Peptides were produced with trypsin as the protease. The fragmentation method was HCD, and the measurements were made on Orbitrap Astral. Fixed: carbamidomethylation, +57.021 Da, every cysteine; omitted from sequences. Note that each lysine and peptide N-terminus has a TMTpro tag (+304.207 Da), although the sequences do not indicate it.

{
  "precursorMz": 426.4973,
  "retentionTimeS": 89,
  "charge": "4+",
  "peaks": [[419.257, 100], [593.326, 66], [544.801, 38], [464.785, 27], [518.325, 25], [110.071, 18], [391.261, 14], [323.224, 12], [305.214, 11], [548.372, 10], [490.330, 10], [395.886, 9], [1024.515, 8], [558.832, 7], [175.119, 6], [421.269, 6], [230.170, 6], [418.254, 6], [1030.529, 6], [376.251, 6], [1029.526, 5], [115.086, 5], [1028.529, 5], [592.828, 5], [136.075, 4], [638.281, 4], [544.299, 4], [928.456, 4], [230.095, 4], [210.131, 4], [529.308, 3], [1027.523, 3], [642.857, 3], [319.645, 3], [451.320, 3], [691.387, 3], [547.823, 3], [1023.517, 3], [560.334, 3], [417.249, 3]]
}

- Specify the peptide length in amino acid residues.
  The peptide is 9 residues long.

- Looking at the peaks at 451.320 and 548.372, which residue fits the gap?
  The difference is 97.052, which corresponds to proline (P), residue mass 97.053.

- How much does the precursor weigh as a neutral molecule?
  The neutral mass is 1701.960 Da, from (m/z − 1.00728) × 4.

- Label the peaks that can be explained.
  451.320 [y1+], 548.372 [y2+], 421.269 [y4++], 464.785 [y5++], 544.801 [y6++], 593.326 [y7++], 395.886 [y7+++], 642.857 [y8++], 419.257 [b1+], 518.325 [b2+], 391.261 [a1+], 490.330 [a2+], 638.281 [internal-PCSHR], 110.071 [immonium H], 305.214 [intact tag]

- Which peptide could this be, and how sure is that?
  NVPCSHRPK [high]

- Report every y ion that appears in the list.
  y1, y2, y4, y5, y6, y7 and y8.

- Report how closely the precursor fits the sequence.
  Since the calculated m/z is 426.4971, the error works out to +0.4 ppm.

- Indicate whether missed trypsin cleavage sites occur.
  None.

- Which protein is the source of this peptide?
  Plexin-A4 (PLXNA4, Q9HCM2), residues 1539 to 1547.